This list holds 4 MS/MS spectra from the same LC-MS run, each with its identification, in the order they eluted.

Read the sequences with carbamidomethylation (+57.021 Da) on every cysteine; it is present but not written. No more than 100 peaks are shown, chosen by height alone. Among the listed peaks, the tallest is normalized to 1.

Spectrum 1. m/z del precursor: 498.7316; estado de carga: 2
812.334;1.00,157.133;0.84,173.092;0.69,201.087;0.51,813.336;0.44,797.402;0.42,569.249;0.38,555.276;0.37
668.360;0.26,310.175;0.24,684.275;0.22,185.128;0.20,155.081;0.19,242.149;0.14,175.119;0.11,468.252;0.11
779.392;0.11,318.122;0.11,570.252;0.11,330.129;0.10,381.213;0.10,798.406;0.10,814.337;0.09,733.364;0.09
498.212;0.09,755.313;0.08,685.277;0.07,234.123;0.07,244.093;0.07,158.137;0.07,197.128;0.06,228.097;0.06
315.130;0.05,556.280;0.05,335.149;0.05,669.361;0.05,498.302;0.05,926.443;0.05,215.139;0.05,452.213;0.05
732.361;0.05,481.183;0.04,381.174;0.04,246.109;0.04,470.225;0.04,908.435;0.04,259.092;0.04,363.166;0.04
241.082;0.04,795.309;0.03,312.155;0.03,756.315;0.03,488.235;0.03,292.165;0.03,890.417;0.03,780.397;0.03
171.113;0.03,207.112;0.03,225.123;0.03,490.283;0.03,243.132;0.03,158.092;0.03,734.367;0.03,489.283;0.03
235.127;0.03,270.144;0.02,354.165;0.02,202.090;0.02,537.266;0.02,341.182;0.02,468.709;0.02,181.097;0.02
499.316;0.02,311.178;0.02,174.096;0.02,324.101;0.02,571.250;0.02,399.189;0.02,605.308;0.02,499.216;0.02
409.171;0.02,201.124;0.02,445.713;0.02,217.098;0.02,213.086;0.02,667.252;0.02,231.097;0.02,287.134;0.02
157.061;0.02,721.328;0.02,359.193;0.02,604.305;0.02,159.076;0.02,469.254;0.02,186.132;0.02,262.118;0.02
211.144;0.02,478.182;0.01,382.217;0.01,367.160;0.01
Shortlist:
#1 AIGADAYCR (very high, 99%)
Matched intensity: 45%; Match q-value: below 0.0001; Measured neutral mass: 995.449 Da; Residues the ladder does not order: A1-I2, A6-Y7
Annotated peaks: 157.133: a2, 158.092: y1-NH3, 158.137: a2 M+1, 175.119: y1, 185.128: b2, 186.132: b2 M+1, 242.149: b3, 244.093: internal GAD, 315.130: internal GADA, 318.122: y2-NH3, 335.149: y2, 481.183: y3-NH3, 569.249: y4, 570.252: y4 M+1, 571.250: y4 M+2, 667.252: y5-NH3, 684.275: y5, 685.277: y5 M+1, 755.313: y6, 756.315: y6 M+1, 795.309: y7-NH3, 812.334: y7, 813.336: y7 M+1, 814.337: y7 M+2
Apparently also in the isolation window: AEELSSAYK (2+), giving 201.087: b2, 310.175: y2, 330.129: b3, 381.213: y3, 555.276: y5, 668.360: y6, 797.402: y7, 926.443: y8

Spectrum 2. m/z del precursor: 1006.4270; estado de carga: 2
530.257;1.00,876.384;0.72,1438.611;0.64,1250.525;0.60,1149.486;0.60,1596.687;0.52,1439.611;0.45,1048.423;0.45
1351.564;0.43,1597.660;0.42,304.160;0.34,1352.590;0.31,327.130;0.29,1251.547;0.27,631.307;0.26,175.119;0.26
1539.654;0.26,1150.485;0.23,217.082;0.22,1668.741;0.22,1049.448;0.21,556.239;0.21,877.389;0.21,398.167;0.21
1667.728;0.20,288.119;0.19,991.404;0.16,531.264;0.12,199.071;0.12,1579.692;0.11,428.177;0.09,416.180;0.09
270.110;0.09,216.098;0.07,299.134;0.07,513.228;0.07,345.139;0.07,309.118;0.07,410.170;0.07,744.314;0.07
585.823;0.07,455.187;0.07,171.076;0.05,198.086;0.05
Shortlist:
#1 GASEAGTSTTTGDGGMTPEER (very high, 99%)
Matched intensity: 84%; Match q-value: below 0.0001; Measured neutral mass: 2010.839 Da; Residues the ladder does not order: G1-S3, P18-E19
Annotated peaks: 175.119: y1, 198.086: b3-H2O, 199.071: internal SE-H2O, 216.098: b3, 217.082: internal SE, 270.110: internal ASE-H2O, 288.119: internal ASE, 304.160: y2, 327.130: b4-H2O, 345.139: b4, 398.167: b5-H2O, 416.180: b5, 455.187: b6-H2O, 513.228: y4-NH3, 530.257: y4, 531.264: y4 M+1, 556.239: b7-H2O, 631.307: y5, 744.314: b9-H2O, 876.384: y8, 877.389: y8 M+1, 991.404: y9, 1048.423: y10, 1149.486: y11, 1150.485: y11 M+1, 1250.525: b15, 1351.564: y13, 1438.611: y14, 1439.611: y14 M+1, 1539.654: y15, 1596.687: y16, 1667.728: y17, 1668.741: y17 M+1

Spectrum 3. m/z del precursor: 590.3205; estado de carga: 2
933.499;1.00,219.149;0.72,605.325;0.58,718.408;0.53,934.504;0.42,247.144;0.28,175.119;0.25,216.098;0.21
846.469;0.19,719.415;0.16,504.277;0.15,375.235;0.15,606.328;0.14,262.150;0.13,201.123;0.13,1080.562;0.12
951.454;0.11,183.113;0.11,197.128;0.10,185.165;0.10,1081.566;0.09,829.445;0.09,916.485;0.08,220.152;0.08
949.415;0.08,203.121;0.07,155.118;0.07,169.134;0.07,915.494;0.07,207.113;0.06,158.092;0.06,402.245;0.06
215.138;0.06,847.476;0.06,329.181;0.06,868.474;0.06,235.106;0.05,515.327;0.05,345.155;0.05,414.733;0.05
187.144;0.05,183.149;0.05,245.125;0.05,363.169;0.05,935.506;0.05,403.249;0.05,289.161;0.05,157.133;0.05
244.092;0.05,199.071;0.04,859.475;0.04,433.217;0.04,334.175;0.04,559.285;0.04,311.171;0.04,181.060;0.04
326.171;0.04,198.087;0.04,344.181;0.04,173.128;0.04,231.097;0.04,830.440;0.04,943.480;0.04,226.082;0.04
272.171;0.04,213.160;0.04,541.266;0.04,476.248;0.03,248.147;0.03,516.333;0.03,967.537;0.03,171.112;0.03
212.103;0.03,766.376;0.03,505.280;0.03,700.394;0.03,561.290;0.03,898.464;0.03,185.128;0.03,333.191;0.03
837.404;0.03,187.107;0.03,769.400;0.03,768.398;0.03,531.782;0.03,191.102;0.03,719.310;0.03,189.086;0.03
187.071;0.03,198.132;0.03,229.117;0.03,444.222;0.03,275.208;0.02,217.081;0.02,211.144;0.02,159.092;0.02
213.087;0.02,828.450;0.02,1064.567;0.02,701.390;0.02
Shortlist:
#1 VFSQLTEISR (very high, 99%)
Matched intensity: 77%; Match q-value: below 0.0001; Measured neutral mass: 1178.626 Da; Residues the ladder does not order: none
Annotated peaks: 158.092: y1-NH3, 173.128: internal IS-CO, 175.119: y1, 183.113: internal IS-H2O, 187.144: internal LT-CO, 197.128: internal LT-H2O, 198.087: internal SQ-H2O, 198.132: internal LT-H2O M+1, 201.123: internal IS, 207.113: internal FS-CO, 213.087: internal TE-H2O, 215.138: internal LT, 216.098: internal SQ, 219.149: a2, 220.152: a2 M+1, 231.097: internal TE, 235.106: internal FS, 245.125: y2-NH3, 247.144: b2, 248.147: b2 M+1, 262.150: y2, 311.171: internal SQL-H2O, 326.171: internal LTE-H2O, 329.181: internal SQL, 334.175: b3, 344.181: internal LTE, 345.155: internal FSQ-H2O, 363.169: internal FSQ, 375.235: y3, 414.733: y7-H2O 2+, 444.222: b4-H2O, 476.248: internal FSQL, 504.277: y4, 505.280: y4 M+1, 531.782: y9-H2O 2+, 605.325: y5, 606.328: y5 M+1, 700.394: y6-H2O, 718.408: y6, 719.415: y6 M+1, 828.450: y7-H2O, 829.445: y7-NH3, 846.469: y7, 847.476: y7 M+1, 915.494: y8-H2O, 933.499: y8, 934.504: y8 M+1, 935.506: y8 M+2, 1080.562: y9, 1081.566: y9 M+1

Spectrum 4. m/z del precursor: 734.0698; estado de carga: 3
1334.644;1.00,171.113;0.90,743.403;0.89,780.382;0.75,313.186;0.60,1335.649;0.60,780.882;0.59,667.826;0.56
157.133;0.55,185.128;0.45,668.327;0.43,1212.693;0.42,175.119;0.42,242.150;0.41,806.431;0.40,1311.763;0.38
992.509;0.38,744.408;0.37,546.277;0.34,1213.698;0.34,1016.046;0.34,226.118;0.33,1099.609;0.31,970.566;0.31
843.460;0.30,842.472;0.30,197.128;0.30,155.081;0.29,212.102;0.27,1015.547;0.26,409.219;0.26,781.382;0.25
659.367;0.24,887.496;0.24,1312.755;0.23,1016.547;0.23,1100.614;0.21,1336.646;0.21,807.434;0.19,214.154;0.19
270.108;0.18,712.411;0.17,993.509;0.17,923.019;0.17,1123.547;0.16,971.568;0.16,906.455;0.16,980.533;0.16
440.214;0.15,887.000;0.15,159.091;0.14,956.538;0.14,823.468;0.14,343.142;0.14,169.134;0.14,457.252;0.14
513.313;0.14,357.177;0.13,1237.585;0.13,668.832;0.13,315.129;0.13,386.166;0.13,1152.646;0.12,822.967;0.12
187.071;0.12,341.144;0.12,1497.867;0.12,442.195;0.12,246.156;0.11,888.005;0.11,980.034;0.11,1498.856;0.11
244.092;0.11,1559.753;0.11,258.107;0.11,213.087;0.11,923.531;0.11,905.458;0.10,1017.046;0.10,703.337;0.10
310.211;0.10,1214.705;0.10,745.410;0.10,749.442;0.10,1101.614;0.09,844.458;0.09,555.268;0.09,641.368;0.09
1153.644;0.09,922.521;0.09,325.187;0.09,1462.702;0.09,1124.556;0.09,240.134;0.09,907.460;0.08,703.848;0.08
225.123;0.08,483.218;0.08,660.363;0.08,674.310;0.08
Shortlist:
#1 AVADAGAFSVVLEKVPATLADR (very high, 99%)
Matched intensity: 40%; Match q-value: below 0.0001; Measured neutral mass: 2199.188 Da; Residues the ladder does not order: A1-V2, G6-A7, S9-V10, P16-D21
Annotated peaks: 171.113: b2, 175.119: y1, 214.154: a3, 242.150: b3, 244.092: internal DAG, 258.107: internal ADA, 315.129: internal ADAG, 357.177: b4, 703.337: b8, 743.403: y7, 744.408: y7 M+1, 745.410: y7 M+2, 749.442: y14 2+, 822.967: y15 2+, 823.468: y15 2+ M+1, 842.472: y8, 887.000: y17 2+, 887.496: y17 2+ M+1, 888.005: y17 2+ M+2, 922.521: y18 2+, 923.019: y18 2+ M+1, 970.566: y9, 971.568: y9 M+1, 980.034: y19 2+, 980.533: y19 2+ M+1, 1015.547: y20 2+, 1016.046: y20 2+ M+1, 1016.547: y20 2+ M+2, 1017.046: y20 2+ M+3, 1099.609: y10, 1100.614: y10 M+1, 1101.614: y10 M+2, 1212.693: y11, 1213.698: y11 M+1, 1214.705: y11 M+2, 1311.763: y12, 1312.755: y12 M+1, 1497.867: y14
Apparently also in the isolation window: ALQLTDPGAPNMWFLHYAR (3+), giving 185.128: b2, 246.156: y2, 313.186: b3, 409.219: y3, 546.277: y4, 806.431: y6, 992.509: y7, 1123.547: y8, 1237.585: y9, 1334.644: y10, 1462.702: y12, 1559.753: y13

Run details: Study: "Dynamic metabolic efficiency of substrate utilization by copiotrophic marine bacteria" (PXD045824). Organisms in this study: Alteromonas macleodii and Ruegeria pomeroyi DSS-3. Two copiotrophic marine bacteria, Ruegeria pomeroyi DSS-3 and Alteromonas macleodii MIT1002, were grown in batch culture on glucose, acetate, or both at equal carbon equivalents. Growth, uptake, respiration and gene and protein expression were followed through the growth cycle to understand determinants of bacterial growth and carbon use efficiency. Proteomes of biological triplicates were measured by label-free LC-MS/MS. The sample: strain: DSS-3; material: cells; medium: acetate. Proteolysis: trypsin. MS used: Orbitrap Fusion.